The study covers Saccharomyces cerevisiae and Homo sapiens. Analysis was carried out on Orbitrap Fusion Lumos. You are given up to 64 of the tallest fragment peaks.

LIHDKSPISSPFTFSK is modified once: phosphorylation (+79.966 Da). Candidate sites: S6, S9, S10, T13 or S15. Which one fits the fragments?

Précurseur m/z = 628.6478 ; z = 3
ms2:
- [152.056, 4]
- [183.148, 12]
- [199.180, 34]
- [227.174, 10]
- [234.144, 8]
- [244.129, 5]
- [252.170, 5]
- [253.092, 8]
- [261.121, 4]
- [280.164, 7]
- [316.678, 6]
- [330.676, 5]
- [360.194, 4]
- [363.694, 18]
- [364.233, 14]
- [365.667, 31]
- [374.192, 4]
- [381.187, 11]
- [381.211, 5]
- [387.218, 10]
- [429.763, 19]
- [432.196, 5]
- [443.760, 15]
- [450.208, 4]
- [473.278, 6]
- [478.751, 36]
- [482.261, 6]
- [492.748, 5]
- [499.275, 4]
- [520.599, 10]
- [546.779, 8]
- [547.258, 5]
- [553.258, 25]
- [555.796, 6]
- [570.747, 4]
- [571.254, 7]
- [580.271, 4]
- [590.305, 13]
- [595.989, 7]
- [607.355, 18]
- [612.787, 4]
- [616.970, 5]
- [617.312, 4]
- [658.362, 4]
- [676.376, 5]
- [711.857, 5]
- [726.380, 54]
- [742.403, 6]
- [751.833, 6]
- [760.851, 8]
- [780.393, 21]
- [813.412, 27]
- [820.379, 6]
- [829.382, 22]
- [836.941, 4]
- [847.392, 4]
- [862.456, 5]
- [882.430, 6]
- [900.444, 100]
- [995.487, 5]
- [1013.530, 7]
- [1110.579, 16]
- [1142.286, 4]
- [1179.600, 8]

The modification resides on S6; written in full, LIHDKS[Phospho]PISSPFTFSK. With the modification on S6 there is a fit to y8 at 900.444, y9 at 1013.530 and y10 at 1110.579; with it on S9 there is not. Fits S6, not S10: y7 at 813.412, y8 at 900.444 and y10 at 1110.579. Fits S6, not T13: y6 at 726.380, y7 at 813.412 and y8 at 900.444.

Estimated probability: 99%
Annotated peaks: 199.18 is a2, 227.17 is b2, 234.14 is y2, 244.13 is int DK, 253.09 is int HD, 363.69 is y6^2, 364.23 is b3, 381.19 is int HDK, 381.21 is y3, 387.22 is b7-H3PO4^2, 443.76 is b8-H3PO4^2, 482.26 is y4, 492.75 is b8^2, 553.26 is y14^3, 555.80 is y10^2, 580.27 is int PFTFS, 590.31 is y11-H3PO4^2, 595.99 is precursor-H3PO4^3, 607.36 is b5, 676.38 is b6-H3PO4, 726.38 is y6, 760.85 is y13^2, 780.39 is y14-H3PO4^2, 813.41 is y7, 820.38 is y14-H2O^2, 829.38 is y14^2, 836.94 is y15-H3PO4^2, 882.43 is y8-H2O, 900.44 is y8, 1013.53 is y9, 1110.58 is y10, 1179.60 is y11-H3PO4